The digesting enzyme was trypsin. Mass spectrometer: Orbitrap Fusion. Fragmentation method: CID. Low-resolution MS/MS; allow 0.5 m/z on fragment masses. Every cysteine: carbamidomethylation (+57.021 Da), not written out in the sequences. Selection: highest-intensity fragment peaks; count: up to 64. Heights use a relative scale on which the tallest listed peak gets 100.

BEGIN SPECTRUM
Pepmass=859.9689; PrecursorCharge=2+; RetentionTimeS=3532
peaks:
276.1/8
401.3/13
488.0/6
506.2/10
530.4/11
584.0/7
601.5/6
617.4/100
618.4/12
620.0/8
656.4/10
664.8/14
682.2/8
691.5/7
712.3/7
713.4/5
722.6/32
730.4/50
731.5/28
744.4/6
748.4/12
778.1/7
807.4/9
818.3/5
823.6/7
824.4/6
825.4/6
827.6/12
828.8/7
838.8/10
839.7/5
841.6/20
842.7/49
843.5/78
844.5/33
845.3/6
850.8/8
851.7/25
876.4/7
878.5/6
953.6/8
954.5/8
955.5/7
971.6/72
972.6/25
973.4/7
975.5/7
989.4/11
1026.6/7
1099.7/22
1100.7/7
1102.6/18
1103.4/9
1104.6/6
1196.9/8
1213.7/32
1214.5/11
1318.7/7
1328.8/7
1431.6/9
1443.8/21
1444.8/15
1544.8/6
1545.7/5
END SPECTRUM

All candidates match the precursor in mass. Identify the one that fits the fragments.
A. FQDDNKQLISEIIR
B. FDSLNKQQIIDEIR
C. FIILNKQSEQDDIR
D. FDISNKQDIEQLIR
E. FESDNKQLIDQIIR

Answer: A
Ion types: b and y; matched: 22 for A, 2 for B, 3 for C, 4 for D and 4 for E.

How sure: 0.99
Assigned peaks: 276.1 = b2; 401.3 = y3; 506.2 = b4; 530.4 = y4; 617.4 = y5; 618.4 = y5 M+1; 664.8 = y11²⁺; 722.6 = y12²⁺; 730.4 = y6; 731.5 = y6 M+1; 748.4 = b6; 843.5 = y7; 844.5 = y7 M+1; 876.4 = b7; 953.6 = y8-H2O; 971.6 = y8; 972.6 = y8 M+1; 989.4 = b8; 1099.7 = y9; 1100.7 = y9 M+1; 1102.6 = b9; 1103.4 = b9 M+1; 1213.7 = y10; 1214.5 = y10 M+1; 1318.7 = b11; 1328.8 = y11; 1431.6 = b12; 1443.8 = y12; 1444.8 = y12 M+1; 1544.8 = b13; 1545.7 = b13 M+1